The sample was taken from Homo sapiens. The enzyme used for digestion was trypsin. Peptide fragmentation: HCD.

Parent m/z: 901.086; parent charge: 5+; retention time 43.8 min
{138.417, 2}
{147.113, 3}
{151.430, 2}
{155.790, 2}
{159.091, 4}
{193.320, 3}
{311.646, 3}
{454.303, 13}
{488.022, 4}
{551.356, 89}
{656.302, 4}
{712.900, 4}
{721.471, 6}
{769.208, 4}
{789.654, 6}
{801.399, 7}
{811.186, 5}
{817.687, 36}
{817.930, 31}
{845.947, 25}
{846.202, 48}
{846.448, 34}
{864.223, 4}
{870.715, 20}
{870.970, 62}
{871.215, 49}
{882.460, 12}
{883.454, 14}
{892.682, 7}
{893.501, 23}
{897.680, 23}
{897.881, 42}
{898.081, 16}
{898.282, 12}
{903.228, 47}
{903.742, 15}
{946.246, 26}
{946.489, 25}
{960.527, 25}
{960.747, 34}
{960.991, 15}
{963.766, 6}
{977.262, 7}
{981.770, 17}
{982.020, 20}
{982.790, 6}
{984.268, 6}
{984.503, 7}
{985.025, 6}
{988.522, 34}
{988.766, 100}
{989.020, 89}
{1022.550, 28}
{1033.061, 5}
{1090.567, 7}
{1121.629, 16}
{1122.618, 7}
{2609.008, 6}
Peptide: TSWTPPRYVLSMSEERHERVRKKYHILVEGDGIPPPIK [0.60]
Explained peaks:
{138.417, 2} "n/a"
{147.113, 3} "y1"
{151.430, 2} "n/a"
{155.790, 2} "n/a"
{159.091, 4} "W immonium"
{193.320, 3} "n/a"
{311.646, 3} "n/a"
{454.303, 13} "y4"
{488.022, 4} "n/a"
{551.356, 89} "y5"
{656.302, 4} "n/a"
{712.900, 4} "n/a"
{721.471, 6} "y7"
{769.208, 4} "n/a"
{789.654, 6} "n/a"
{801.399, 7} "n/a"
{811.186, 5} "n/a"
{817.687, 36} "n/a"
{817.930, 31} "n/a"
{845.947, 25} "n/a"
{846.202, 48} "n/a"
{846.448, 34} "n/a"
{864.223, 4} "n/a"
{870.715, 20} "n/a"
{870.970, 62} "n/a"
{871.215, 49} "n/a"
{882.460, 12} "n/a"
{883.454, 14} "n/a"
{892.682, 7} "n/a"
{893.501, 23} "y9"
{897.680, 23} "precursor-NH3^5"
{897.881, 42} "precursor-NH3^5 M+1"
{898.081, 16} "precursor-NH3^5 M+2"
{898.282, 12} "precursor-NH3^5 M+3"
{903.228, 47} "n/a"
{903.742, 15} "n/a"
{946.246, 26} "n/a"
{946.489, 25} "n/a"
{960.527, 25} "n/a"
{960.747, 34} "n/a"
{960.991, 15} "n/a"
{963.766, 6} "n/a"
{977.262, 7} "n/a"
{981.770, 17} "n/a"
{982.020, 20} "n/a"
{982.790, 6} "n/a"
{984.268, 6} "n/a"
{984.503, 7} "n/a"
{985.025, 6} "n/a"
{988.522, 34} "n/a"
{988.766, 100} "n/a"
{989.020, 89} "n/a"
{1022.550, 28} "y10"
{1033.061, 5} "n/a"
{1090.567, 7} "n/a"
{1121.629, 16} "y11"
{1122.618, 7} "n/a"
{2609.008, 6} "n/a"